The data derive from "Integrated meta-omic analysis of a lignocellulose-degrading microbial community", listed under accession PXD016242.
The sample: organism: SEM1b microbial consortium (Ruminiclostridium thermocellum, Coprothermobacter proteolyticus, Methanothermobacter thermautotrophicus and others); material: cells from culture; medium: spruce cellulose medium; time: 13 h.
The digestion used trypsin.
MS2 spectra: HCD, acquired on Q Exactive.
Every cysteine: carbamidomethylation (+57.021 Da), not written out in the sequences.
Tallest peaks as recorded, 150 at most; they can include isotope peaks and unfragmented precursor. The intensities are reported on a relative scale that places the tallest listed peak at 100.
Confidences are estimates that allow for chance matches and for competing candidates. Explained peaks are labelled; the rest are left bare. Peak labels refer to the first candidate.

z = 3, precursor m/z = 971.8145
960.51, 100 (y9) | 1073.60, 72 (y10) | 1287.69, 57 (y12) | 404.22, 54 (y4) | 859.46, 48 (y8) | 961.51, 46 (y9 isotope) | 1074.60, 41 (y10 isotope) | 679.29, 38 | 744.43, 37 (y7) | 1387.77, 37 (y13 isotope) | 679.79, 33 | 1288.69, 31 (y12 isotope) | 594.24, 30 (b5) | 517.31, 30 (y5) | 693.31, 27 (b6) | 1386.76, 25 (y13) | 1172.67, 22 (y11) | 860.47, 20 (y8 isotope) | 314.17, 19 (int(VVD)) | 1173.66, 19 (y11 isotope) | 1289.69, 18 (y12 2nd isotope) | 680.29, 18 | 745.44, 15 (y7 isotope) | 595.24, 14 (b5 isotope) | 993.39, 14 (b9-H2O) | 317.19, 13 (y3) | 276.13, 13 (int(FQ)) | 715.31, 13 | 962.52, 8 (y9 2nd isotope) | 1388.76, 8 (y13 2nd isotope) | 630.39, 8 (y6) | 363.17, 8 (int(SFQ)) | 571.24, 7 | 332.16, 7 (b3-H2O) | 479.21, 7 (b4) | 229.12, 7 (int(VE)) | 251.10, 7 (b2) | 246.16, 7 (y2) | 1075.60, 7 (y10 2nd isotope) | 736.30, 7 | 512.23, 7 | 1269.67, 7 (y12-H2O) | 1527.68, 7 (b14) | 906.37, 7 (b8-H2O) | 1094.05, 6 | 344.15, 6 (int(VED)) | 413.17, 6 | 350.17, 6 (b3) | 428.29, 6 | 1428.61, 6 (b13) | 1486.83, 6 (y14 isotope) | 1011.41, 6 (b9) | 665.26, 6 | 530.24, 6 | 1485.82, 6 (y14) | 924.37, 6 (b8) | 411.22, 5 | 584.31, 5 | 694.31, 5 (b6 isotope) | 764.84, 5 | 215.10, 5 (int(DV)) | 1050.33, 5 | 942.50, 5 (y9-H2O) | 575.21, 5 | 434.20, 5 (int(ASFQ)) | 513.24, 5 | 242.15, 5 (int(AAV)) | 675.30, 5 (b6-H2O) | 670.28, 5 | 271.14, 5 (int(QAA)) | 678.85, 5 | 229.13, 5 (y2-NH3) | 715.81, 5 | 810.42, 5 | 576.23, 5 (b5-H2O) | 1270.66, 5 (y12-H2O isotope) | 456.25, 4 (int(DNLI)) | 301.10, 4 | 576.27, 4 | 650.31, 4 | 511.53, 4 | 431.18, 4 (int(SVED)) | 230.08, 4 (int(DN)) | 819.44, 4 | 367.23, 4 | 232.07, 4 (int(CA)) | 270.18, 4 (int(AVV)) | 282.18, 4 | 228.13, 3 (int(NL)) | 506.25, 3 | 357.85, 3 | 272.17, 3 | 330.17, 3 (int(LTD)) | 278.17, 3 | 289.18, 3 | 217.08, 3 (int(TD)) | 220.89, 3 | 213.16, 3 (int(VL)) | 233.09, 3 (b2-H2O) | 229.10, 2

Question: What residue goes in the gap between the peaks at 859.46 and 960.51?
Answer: The match is threonine (T): gap 101.05, residue mass 101.05.

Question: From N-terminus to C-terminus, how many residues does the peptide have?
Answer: Its length is 27 residues.

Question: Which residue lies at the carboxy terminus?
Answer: Arginine, R.

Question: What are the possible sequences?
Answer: {"YSVEDVCASFQAAVVDVLTDNLISAAR": 0.99}

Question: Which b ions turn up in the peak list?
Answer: b2, b3, b4, b5, b6, b8, b9, b13 and b14.

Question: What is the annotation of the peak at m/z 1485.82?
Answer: m/z 1485.82 is identified as y14, representing the last 14 residues (VVDVLTDNLISAAR), charge 1+.

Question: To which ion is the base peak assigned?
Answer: It is y9 at m/z 960.51: the last 9 residues (TDNLISAAR), charge 1+.

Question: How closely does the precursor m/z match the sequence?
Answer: By calculation the m/z is 971.8148, which means an error of -0.3 ppm.